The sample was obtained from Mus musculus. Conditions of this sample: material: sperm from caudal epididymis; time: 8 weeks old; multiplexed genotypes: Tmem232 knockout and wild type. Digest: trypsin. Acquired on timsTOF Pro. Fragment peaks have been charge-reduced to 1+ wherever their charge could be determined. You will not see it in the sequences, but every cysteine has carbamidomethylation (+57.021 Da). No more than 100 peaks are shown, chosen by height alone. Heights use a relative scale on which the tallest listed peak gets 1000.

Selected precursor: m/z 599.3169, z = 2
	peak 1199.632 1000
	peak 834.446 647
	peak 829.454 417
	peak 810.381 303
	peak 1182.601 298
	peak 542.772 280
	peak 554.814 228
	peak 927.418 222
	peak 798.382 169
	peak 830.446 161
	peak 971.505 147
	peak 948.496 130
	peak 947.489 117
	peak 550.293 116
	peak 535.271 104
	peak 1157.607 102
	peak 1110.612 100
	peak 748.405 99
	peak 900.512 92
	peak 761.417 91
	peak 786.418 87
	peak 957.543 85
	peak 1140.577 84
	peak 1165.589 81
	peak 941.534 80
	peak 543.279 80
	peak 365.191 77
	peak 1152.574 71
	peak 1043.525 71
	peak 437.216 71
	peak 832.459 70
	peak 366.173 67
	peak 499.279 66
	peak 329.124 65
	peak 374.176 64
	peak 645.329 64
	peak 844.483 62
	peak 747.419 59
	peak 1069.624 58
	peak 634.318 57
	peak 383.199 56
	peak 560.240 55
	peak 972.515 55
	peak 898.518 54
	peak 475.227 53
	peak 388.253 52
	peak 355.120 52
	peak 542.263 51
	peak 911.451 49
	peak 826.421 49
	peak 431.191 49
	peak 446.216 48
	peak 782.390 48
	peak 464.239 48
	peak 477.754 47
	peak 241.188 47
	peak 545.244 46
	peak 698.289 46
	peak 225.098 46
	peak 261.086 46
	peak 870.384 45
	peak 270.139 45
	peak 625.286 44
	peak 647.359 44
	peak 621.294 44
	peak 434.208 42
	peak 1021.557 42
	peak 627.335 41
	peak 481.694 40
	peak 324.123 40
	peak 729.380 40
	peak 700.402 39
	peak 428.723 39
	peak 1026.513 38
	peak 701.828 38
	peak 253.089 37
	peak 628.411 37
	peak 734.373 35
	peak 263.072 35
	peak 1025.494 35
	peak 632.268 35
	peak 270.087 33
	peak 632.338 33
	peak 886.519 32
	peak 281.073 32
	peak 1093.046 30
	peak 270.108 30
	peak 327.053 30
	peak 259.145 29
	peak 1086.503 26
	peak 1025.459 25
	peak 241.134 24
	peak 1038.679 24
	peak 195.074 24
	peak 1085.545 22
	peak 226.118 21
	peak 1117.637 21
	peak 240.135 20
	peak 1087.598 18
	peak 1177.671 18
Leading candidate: LHDALMELQK
Probability correct: 90%
Molecular formula: C52H88N14O16S | Matched intensity: 17% | Cleavages seen: 6 of 9 | Species: Mus musculus | Order taken from the database: M6-E7, L8-K10
Fragment ions: 388.253 y3 +LQK | 761.417 y6 +LME | 832.459 y7 +A | 947.489 y8 +D | 542.772 y9²⁺ +H | 366.173 b3 +LHD | 437.216 b4 +A | 550.293 b5 +L | 810.381 b7 +ME | 499.279 y4-H2O | 543.279 y9²⁺ M+1 | 948.496 y8 M+1